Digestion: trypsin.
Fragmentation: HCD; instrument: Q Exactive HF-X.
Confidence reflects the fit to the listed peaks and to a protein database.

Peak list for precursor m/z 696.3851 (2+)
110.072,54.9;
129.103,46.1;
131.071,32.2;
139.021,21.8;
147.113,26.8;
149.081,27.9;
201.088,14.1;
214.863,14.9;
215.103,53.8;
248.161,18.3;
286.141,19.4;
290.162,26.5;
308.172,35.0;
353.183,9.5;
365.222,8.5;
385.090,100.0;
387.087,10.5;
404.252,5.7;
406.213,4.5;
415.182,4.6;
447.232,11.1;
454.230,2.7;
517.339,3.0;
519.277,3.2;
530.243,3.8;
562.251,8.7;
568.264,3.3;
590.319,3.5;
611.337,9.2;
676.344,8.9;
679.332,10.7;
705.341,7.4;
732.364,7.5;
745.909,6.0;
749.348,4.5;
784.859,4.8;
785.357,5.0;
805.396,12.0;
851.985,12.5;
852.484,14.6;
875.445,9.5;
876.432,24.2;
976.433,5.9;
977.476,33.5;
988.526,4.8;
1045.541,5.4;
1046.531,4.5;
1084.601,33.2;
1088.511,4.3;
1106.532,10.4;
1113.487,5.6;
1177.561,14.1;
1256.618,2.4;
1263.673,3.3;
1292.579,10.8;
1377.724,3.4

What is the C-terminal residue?
K = lysine.

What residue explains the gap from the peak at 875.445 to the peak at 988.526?
The residue matching the gap of 113.081 is leucine or isoleucine (L/I), residue mass 113.084.

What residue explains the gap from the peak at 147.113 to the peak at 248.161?
Difference 101.048, in line with threonine (T) (residue mass 101.048).

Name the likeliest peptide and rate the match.
GIHPNELNIGVTK - 99%

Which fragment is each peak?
{"147.11": "y1", "248.16": "y2", "404.25": "y4", "517.34": "y5", "1084.60": "y10", "611.34": "y11 2+", "308.17": "b3", "519.28": "b5", "875.45": "b8", "988.53": "b9", "1045.54": "b10", "129.10": "y1-H2O", "290.16": "b3-H2O", "454.23": "PNEL internal", "110.07": "imm(H)"}

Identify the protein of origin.
choline-phosphate cytidylyltransferase (PF3D7_1316600, Q8IEE9), residues 198 to 210.

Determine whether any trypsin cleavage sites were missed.
Zero missed sites.

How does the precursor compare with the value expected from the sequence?
Theoretical m/z = 696.3857, thus error = -0.9 ppm.

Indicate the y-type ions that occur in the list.
y1, y2, y4, y5, y10 and y11.